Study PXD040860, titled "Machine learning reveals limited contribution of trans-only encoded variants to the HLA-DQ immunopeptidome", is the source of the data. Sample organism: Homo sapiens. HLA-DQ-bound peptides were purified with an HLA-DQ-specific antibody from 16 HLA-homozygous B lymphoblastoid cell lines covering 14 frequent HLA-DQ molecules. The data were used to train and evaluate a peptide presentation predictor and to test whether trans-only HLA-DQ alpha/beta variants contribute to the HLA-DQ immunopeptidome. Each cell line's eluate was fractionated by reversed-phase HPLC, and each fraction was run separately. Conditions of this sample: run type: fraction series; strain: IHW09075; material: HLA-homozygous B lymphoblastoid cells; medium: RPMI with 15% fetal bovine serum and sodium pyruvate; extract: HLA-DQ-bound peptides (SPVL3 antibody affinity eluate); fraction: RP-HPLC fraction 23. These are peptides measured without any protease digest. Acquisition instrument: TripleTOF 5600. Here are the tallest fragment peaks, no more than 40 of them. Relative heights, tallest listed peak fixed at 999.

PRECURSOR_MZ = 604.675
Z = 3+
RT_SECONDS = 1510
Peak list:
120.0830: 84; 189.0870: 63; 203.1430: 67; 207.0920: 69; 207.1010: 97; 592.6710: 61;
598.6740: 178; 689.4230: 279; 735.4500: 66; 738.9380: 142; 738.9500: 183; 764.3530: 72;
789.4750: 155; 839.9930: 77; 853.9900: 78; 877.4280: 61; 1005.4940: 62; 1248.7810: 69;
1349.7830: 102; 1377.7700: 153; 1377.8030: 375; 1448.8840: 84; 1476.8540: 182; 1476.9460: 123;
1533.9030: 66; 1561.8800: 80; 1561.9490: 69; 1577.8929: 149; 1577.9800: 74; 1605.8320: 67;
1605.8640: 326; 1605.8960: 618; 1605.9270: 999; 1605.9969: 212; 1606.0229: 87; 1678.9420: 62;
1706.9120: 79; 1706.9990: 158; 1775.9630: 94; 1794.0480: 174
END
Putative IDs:
1. TPPRLVAPRFLEVETS [highly likely]
Modifications: none
Calculated monoisotopic mass: 1810.9941 Da
Share of listed intensity explained: 40%
Protein: Intercellular adhesion molecule 3 (ICAM3, P32942)
Residues: 221-236
Order not shown by the fragments: T1-A7, P8-L11
Assignments: 120.0830 (Imm-F), 189.0870 (y2-H2O), 207.1010 (y2), 598.6740 (prec-H2O+++), 689.4230 (b12++), 735.4500 (b7), 738.9380 (b13++), 853.9900 (b15++), 1248.7810 (b11), 1377.8030 (b12), 1448.8840 (a13), 1476.8540 (b13), 1605.8960 (b14), 1706.9990 (b15)